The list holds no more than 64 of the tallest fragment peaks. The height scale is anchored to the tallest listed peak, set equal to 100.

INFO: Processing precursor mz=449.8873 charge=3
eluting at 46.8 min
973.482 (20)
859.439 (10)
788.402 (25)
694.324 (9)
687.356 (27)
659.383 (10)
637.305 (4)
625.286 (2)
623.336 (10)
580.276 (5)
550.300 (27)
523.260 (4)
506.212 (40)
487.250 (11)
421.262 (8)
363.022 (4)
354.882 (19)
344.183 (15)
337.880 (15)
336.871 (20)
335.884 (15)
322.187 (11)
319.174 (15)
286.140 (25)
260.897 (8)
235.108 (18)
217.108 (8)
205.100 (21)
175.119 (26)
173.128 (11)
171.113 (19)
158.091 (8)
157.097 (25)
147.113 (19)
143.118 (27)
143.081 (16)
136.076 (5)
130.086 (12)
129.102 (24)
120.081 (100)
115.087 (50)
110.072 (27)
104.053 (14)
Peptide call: AATMNATHEVFR [0.99]
Modified residues: none
Calculated monoisotopic mass: 1346.6401 Da
Intensity explained: 49%
Stretches of unproven order: T3-M4, E9-V10
Fragment annotation: 104.053 [immonium M] | 110.072 [immonium H] | 115.087 [a2] | 120.081 [immonium F] | 143.081 [b2] | 158.091 [y1-NH3] | 175.119 [y1] | 322.187 [y2] | 344.183 [y5++] | 487.250 [y8++] | 550.300 [y4] | 687.356 [y5] | 788.402 [y6] | 859.439 [y7] | 973.482 [y8]

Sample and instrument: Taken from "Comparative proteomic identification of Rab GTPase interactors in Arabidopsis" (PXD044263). The sample comes from Arabidopsis thaliana. The sample: strain: Col-0; material: roots; treatment: naphthyl acetic acid; dose: 5 µM; time: 3 days after treatment (17 days growth); medium: 0.3x Murashige and Skoog, 1% sucrose, liquid; extract: anti-GFP co-immunoprecipitation of crosslinked microsomes. Proteins were digested with trypsin. MS/MS acquired on Q Exactive.